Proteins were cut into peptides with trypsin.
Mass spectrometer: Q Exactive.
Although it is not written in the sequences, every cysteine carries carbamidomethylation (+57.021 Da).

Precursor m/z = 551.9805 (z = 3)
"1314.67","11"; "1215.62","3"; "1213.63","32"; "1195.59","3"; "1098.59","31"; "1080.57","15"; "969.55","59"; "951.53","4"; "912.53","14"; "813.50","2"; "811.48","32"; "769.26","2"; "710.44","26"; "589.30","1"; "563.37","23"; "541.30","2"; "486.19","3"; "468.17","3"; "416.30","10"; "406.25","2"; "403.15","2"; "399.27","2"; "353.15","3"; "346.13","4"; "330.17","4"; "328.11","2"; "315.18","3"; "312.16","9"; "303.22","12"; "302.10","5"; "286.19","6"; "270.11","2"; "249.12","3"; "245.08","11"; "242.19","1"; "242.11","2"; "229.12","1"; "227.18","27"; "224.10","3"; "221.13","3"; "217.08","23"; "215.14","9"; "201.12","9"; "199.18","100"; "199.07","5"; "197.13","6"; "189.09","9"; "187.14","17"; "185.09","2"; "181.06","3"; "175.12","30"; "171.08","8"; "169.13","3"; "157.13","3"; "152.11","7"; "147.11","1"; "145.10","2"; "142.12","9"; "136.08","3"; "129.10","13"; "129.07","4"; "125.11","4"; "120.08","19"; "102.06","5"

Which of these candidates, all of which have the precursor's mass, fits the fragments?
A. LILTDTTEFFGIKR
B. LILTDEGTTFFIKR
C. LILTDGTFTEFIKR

B = LILTDEGTTFFIKR. Matching the b and y ions to the spectrum gives 7 for A, 13 for B and 8 for C.

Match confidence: 99%
Annotated peaks: {"E immonium": 102.06, "F immonium": 120.08, "y1": 175.12, "internal-LT-CO": 187.14, "internal-TD-CO": 189.09, "internal-LT-H2O": 197.13, "internal-TD-H2O": 199.07, "a2": 199.18, "internal-LT": 215.14, "internal-TD": 217.08, "internal-TF-CO": 221.13, "b2": 227.18, "internal-IK": 242.19, "internal-DE": 245.08, "internal-TF": 249.12, "y2-NH3": 286.19, "internal-DEG": 302.10, "y2": 303.22, "internal-LTD-H2O": 312.16, "internal-TDE-H2O": 328.11, "internal-LTD": 330.17, "internal-TDE": 346.13, "y3-NH3": 399.27, "internal-TDEG": 403.15, "y6 2+": 406.25, "y3": 416.30, "y4": 563.37, "y5": 710.44, "y6": 811.48, "y7": 912.53, "y8-H2O": 951.53, "y8": 969.55, "y9": 1098.59, "y10": 1213.63, "y11": 1314.67}